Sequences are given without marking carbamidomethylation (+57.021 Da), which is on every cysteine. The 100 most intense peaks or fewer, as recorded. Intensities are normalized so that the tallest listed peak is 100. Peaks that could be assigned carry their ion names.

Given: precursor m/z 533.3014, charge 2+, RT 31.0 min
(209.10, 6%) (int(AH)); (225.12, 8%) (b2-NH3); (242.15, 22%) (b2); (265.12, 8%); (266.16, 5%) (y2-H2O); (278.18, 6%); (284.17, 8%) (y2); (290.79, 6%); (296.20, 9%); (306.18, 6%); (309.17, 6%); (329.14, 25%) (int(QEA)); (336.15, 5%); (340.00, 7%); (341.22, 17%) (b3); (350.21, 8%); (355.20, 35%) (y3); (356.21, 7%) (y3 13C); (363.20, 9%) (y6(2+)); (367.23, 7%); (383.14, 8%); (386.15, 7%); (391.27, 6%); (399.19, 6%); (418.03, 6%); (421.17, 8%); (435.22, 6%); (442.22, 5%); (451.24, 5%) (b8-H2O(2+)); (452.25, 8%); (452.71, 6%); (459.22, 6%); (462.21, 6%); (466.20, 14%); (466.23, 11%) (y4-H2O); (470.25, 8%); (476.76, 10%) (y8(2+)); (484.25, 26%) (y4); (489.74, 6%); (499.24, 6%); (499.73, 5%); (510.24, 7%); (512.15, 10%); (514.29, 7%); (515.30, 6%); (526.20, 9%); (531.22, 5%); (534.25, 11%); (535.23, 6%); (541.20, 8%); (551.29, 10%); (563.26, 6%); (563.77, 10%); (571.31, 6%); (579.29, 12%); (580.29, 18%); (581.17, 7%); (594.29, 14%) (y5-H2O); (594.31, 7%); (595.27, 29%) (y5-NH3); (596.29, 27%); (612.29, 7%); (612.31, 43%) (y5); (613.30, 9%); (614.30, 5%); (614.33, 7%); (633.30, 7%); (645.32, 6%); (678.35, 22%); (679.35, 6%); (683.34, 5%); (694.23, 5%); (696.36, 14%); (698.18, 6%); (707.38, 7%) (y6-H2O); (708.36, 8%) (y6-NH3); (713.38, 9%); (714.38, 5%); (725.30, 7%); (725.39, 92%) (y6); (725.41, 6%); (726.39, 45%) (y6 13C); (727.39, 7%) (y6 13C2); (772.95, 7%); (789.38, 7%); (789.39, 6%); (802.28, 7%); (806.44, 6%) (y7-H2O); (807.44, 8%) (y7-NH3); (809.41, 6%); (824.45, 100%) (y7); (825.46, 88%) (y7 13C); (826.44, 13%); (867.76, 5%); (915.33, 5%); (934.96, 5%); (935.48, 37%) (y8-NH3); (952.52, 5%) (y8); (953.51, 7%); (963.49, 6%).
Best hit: LQVLQEAHK
Conf.: confident
Chemical formula: C47H80N14O14
Precursor error: -9.0 ppm
Intensity explained: 55%
Bonds covered: 7 of 8
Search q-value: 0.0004
Observed mass: 1064.588 Da
Stretches of unproven order: H8-K9

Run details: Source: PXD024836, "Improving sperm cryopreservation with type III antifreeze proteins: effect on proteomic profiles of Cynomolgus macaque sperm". Conditions of this sample: organism: Macaca fascicularis; material: sperm. Proteins were proteolysed with trypsin. Spectra were acquired on timsTOF Pro.